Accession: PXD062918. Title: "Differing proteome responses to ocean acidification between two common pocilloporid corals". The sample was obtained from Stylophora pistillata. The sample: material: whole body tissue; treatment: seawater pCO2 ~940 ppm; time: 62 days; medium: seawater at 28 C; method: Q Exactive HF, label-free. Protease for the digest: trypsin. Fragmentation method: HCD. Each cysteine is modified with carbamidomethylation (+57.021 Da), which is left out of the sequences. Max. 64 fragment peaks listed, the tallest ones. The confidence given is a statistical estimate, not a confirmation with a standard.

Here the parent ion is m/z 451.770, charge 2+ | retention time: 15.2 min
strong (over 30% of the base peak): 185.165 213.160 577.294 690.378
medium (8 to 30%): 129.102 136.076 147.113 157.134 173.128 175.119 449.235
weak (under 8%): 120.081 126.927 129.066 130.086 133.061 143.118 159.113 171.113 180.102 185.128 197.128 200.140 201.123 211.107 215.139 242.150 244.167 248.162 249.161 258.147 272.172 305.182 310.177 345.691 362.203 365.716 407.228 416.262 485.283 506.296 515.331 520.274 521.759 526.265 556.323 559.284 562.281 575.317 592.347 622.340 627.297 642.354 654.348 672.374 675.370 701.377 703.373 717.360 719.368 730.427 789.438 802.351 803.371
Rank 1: LVLGASGGTK [medium] / LVIGASGGTK [very low]
Measured neutral mass: 901.525 Da
Peaks accounted for (best match): 690.378 y8, 185.165 a2, 577.294 y7, 213.160 b2, 129.102 y1-H2O, 147.113 y1, 449.235 y5, 130.086 y1-NH3, 520.274 y6, 672.374 y8-H2O, 362.203 y4, 171.113 int. LG, 345.691 y8++, 248.162 y2, 305.182 y3, 129.066 int. GA, 242.150 int. LGA, 559.284 y7-H2O, 143.118 int. LG-CO